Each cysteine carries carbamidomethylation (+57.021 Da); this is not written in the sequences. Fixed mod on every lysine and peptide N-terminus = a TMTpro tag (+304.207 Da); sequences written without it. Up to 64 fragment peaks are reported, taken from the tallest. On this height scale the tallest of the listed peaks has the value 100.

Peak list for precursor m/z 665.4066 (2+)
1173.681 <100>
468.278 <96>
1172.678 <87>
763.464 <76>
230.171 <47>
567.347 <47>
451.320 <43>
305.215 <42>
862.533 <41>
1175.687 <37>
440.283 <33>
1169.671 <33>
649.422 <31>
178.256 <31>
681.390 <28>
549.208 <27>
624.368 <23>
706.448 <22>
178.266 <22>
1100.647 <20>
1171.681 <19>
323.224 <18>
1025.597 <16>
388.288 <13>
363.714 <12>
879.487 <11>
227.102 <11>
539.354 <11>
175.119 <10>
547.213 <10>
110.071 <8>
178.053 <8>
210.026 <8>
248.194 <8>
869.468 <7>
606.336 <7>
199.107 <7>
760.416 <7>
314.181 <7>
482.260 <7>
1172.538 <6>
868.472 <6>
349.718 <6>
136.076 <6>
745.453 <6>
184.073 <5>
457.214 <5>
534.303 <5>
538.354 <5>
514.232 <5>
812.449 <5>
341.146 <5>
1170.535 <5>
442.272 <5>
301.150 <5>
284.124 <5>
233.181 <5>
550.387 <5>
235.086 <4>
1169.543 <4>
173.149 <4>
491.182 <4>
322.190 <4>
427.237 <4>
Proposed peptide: YVGGPTK
ID confidence: near certain
Modified residues: only the fixed ones
Precursor mass error: +2.8 ppm
Backbone bonds with an ion: 5 of 6
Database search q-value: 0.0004
Protein: Tripeptidyl-peptidase 1 (Tpp1, O89023)
Organism: Mus musculus
Precursor neutral mass: 1328.799 Da
Peak assignments:
136.08 immonium Y
305.22 cleaved tag
440.28 a1+
451.32 y1+
468.28 b1+
539.35 a2+
567.35 b2+
624.37 b3+
649.42 y3+
681.39 b4+
706.45 y4+
745.45 y5-H2O+
763.46 y5+
862.53 y6+
879.49 b6+

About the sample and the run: This sample is of Mus musculus origin. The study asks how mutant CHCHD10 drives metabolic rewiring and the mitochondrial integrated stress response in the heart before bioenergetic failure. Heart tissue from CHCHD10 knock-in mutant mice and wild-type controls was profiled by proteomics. Conditions of this sample: material: heart. Proteins were cut into peptides with trypsin. MS instrument: Orbitrap Fusion Lumos | fragmentation: HCD.